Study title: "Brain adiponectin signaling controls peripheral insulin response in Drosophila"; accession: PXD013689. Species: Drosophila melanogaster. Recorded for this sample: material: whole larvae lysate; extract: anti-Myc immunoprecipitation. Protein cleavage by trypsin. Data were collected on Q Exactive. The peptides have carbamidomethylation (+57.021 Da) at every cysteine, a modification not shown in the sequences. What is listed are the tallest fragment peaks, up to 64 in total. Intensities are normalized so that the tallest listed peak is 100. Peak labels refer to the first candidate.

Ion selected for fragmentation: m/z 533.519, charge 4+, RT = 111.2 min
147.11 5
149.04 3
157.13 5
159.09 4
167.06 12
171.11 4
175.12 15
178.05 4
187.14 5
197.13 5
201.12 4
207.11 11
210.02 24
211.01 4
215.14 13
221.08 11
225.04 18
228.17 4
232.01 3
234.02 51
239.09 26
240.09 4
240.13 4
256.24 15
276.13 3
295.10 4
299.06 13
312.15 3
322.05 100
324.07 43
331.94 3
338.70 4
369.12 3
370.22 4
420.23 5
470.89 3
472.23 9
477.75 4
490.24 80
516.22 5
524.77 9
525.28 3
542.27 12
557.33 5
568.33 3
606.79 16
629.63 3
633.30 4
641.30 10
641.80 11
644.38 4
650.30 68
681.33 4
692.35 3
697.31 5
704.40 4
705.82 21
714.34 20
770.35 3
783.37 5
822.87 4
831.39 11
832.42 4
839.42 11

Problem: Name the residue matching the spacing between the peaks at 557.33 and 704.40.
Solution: The peaks are 147.07 apart, matching phenylalanine (F) with residue mass 147.07.

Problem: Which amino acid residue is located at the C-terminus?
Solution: It is arginine (R).

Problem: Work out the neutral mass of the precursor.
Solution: The neutral mass is 2130.047 Da, from (m/z − 1.00728) × 4.

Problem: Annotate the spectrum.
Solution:
175.12 → y1+
420.23 → y6++
477.75 → y7++
542.27 → y8++
606.79 → y9++
650.30 → y10++
714.34 → y11++
831.39 → y13++
228.17 → b2+
557.33 → b5+
704.40 → b6+
524.77 → b9++
641.30 → y10-H2O++
641.80 → y10-NH3++
705.82 → y11-NH3++
822.87 → y13-NH3++

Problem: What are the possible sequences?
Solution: VKELSFQSEEDRKNHER (near certain, 99%)

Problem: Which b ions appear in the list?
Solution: b2, b5, b6 and b9.

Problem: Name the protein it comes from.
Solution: Myosin heavy chain, muscle (Mhc, P05661), residues 1846 to 1862; number of other genes with the same peptide: 1.